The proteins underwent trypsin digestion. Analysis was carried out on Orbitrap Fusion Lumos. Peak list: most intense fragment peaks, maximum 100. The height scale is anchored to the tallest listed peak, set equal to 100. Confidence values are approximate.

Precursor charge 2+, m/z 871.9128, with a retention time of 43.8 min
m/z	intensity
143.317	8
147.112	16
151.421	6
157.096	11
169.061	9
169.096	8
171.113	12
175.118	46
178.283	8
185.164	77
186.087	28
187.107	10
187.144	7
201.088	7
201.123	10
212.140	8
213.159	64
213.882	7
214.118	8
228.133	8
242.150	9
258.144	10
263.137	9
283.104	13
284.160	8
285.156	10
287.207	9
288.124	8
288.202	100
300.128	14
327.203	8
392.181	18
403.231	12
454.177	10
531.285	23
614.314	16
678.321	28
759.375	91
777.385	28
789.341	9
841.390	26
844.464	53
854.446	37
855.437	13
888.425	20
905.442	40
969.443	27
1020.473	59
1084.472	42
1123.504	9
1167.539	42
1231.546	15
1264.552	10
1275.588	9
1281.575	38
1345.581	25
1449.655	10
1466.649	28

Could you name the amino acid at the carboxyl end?
Arginine, symbol R.

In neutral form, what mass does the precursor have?
That works out to 1741.811 Da: (m/z − 1.00728) × 2.

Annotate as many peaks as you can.
288.202 [y(2)], 185.164 [a(2)], 213.159 [b(2)], 1020.473 [y(8)-64], 175.118 [y(1)], 1167.539 [y(9)-64], 1084.472 [y(8)], 905.442 [y(7)-64], 1281.575 [y(10)-64], 777.385 [y(6)-64], 678.321 [y(5)], 969.443 [y(7)], 841.390 [y(6)], 1345.581 [y(10)], 531.285 [y(4)], 1231.546 [y(9)], 300.128 [int(GQN)], 403.231 [y(3)], 285.156 [int(VGQ)]

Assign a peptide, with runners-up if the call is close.
LVGQNFDQYM[+15.9949]QDLR
Estimated probability: 0.99

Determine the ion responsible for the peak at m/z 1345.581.
The peak at m/z 1345.581 belongs to y(10), i.e. the last 10 residues (NFDQYMQDLR), charge 1+.

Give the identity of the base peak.
The ion observed at m/z 288.202 is y(2). It represents the last 2 residues (LR), charge 1+.